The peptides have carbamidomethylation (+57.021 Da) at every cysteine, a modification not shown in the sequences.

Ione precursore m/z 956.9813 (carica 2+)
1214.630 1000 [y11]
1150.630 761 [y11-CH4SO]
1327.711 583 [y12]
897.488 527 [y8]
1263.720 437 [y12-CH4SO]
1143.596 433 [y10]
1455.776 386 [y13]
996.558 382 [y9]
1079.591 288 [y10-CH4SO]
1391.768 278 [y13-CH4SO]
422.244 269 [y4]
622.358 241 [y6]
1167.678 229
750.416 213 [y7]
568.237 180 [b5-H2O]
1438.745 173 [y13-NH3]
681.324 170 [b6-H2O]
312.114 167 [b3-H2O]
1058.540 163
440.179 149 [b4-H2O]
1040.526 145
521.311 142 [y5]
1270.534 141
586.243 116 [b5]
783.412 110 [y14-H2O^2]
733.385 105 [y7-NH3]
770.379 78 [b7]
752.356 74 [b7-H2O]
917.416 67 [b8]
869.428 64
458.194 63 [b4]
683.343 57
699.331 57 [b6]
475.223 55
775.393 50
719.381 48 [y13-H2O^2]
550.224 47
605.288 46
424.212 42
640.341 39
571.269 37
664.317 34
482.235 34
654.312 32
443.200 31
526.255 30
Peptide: EEAQQLAM(ox)VFQTVGAFK [confident]
Calculated mass: 1911.9400 Da
Bond coverage: 10 of 16
Order not shown by the fragments: E1-Q4, G14-K17

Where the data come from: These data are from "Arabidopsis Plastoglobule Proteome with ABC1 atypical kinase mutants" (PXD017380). organism=Arabidopsis thaliana. Sample details: strain: Col-0; time: 2.5 weeks growth; medium: soil, 16 hour photoperiod. Digested with trypsin. Acquisition was done on Q Exactive.